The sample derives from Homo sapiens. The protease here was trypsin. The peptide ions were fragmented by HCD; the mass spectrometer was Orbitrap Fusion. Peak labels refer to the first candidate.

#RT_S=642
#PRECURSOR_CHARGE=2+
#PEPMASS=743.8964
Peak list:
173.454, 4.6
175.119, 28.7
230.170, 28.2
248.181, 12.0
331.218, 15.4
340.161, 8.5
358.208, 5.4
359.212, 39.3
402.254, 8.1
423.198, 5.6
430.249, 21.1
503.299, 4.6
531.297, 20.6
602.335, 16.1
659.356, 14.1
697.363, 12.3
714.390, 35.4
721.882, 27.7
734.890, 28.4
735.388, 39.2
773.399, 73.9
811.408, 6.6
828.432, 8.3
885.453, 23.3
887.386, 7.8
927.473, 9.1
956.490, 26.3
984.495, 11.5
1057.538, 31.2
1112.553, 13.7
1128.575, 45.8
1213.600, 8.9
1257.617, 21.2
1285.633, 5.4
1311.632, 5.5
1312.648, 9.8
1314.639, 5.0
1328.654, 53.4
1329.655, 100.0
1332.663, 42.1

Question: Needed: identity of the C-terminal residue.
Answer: R, that is, arginine.

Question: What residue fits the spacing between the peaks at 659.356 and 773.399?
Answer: The separation is 114.043, consistent with asparagine (N) at residue mass 114.043.

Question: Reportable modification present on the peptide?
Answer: Yes. Modification(s): a TMT 6/10/11-plex tag on the N-terminus.

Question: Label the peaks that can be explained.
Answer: y1 175.119; y7 714.390; y8 828.432; y9 885.453; y10 956.490; y11 1057.538; y12 1128.575; b1 359.212; b2 430.249; b3 531.297; b4 602.335; b5 659.356; b6 773.399; b8 927.473; b9 984.495; b10 1112.553; b11 1213.600; y3-NH3 358.208; y7-NH3 697.363; y8-NH3 811.408; a1 331.218; a2 402.254; precursor-H2O^2 734.890; precursor-NH3^2 735.388; internal AGNP 340.161; intact tag 230.170

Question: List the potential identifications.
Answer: [+229.1629]-EATAGNPGGQTVR [0.99]

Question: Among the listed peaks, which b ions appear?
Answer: b1, b2, b3, b4, b5, b6, b8, b9, b10 and b11.

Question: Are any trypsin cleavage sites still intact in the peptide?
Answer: No, none.

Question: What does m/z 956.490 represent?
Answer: That peak, m/z 956.490, is y10: the last 10 residues (AGNPGGQTVR), charge 1+.

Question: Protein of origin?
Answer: Multifunctional protein CAD (CAD, P27708), residues 359 to 371.